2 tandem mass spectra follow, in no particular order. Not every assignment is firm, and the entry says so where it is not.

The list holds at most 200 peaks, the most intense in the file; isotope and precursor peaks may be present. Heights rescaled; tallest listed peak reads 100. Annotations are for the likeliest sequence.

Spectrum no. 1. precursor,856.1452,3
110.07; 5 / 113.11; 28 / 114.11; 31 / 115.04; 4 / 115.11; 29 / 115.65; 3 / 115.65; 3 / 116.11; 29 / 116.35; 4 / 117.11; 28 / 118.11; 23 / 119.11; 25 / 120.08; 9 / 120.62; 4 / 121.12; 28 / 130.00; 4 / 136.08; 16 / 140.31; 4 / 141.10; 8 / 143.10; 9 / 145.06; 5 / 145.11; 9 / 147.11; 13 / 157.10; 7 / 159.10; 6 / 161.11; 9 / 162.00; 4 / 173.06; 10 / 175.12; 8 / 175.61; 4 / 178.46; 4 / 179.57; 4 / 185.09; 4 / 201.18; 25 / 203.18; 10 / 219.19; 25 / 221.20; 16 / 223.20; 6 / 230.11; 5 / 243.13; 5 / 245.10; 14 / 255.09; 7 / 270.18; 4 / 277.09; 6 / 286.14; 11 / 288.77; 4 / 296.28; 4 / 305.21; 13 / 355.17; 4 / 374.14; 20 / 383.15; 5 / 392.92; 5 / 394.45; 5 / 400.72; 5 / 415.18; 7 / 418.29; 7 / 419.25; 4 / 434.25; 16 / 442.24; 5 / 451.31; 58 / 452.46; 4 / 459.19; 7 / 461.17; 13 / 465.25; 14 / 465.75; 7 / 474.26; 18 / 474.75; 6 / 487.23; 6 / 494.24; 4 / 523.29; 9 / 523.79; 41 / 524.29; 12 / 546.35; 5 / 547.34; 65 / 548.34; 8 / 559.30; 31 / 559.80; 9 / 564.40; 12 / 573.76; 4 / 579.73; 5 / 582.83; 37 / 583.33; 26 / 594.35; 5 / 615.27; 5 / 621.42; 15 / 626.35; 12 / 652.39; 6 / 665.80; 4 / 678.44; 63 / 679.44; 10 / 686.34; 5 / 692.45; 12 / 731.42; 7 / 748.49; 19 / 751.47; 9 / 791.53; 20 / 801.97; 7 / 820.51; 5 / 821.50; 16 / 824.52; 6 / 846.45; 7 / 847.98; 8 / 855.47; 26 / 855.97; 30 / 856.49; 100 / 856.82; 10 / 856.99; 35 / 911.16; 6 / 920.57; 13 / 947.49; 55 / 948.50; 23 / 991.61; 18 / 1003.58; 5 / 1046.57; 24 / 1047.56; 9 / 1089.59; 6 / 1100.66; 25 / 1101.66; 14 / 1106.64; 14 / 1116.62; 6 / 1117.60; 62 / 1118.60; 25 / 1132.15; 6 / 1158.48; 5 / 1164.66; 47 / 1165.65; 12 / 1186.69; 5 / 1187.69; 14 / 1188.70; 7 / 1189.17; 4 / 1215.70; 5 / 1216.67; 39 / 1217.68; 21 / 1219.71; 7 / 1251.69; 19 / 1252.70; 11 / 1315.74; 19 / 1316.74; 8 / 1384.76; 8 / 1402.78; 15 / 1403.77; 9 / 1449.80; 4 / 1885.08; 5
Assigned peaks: no assignments
Ranking: no peptide assigned

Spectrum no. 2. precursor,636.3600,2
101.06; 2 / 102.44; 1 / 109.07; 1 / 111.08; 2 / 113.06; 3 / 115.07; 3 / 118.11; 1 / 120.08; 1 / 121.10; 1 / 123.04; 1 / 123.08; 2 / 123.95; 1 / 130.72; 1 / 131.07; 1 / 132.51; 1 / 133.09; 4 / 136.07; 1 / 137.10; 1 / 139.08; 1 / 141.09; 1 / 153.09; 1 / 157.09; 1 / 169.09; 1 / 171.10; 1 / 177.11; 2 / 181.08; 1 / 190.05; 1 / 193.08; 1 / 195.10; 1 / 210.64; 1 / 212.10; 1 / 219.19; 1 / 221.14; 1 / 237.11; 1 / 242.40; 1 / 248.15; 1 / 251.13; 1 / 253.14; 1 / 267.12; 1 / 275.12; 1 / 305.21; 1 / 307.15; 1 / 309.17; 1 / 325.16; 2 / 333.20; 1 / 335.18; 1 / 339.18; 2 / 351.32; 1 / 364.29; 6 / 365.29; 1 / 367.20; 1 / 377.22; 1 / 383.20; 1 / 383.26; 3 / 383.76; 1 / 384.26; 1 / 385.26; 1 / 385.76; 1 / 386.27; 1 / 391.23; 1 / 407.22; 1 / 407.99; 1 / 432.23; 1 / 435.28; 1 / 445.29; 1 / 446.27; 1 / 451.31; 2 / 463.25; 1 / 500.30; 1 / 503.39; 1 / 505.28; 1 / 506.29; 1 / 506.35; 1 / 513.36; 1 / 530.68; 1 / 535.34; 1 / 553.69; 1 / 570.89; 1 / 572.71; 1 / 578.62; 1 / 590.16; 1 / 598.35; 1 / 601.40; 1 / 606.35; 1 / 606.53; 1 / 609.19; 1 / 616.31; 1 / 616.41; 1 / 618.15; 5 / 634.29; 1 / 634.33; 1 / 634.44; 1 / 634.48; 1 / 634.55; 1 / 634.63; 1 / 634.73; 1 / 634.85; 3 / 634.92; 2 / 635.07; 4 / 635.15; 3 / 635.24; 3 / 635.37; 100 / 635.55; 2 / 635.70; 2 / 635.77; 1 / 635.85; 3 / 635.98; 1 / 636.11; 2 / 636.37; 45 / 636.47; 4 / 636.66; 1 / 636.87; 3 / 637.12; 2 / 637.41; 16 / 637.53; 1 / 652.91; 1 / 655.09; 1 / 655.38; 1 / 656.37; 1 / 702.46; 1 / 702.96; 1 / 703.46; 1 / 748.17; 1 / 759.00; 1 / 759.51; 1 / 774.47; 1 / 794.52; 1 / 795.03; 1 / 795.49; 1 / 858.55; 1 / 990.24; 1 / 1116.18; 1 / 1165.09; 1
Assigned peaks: no assignments
Ranking: no confident match

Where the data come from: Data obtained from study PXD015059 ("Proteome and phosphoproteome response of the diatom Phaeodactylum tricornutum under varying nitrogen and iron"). The analysed material came from Phaeodactylum tricornutum. Sample conditions: material: cells. The digesting enzyme was trypsin. The measurements were made on LTQ Orbitrap Velos.